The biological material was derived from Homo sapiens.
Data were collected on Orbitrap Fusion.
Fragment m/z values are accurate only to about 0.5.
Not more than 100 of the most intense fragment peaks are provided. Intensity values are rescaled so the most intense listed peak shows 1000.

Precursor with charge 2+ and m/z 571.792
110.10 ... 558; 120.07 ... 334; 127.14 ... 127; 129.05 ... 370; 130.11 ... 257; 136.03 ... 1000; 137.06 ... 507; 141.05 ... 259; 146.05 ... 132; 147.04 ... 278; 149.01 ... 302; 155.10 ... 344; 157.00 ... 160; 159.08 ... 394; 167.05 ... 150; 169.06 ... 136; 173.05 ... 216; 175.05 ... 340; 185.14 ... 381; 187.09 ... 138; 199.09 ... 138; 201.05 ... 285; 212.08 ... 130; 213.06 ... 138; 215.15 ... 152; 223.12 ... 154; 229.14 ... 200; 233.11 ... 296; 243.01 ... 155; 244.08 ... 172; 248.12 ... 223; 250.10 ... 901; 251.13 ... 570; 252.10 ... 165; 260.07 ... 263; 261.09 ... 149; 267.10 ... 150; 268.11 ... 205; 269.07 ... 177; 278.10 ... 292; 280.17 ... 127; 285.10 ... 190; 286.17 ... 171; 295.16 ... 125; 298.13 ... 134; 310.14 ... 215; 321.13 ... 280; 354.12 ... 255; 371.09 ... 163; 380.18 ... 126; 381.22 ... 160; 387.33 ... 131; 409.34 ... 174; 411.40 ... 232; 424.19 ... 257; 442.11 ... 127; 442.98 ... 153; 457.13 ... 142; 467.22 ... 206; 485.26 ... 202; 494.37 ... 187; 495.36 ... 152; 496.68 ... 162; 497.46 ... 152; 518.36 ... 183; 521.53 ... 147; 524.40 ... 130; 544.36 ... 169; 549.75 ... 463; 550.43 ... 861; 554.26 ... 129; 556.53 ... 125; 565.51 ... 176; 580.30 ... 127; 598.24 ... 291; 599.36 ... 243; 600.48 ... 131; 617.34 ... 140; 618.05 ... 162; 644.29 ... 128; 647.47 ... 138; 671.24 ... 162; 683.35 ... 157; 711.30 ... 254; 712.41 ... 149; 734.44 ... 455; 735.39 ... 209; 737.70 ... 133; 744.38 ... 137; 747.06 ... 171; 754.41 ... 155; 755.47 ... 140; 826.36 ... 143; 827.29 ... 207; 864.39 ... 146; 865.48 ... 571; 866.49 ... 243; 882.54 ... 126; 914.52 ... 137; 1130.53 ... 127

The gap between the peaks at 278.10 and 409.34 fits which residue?
That is a gap of 131.24, so it matches methionine (M) (residue mass 131.04).

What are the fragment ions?
155.10 y1 +K(+8.01), 268.11 y2 +L, 518.36 y4 +HL, 647.47 y5 +E, 734.44 y6 +S, 865.48 y7 +M, 278.10 b2 +NY, 409.34 b3 +M, 260.07 b2-H2O, 250.10 a2, 381.22 y3 or a3, 110.10 imm. H, 136.03 imm. Y, 735.39 y6 M+1, 866.49 y7 M+1

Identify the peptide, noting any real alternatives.
NYMSEHLLK(+8.01) (99%)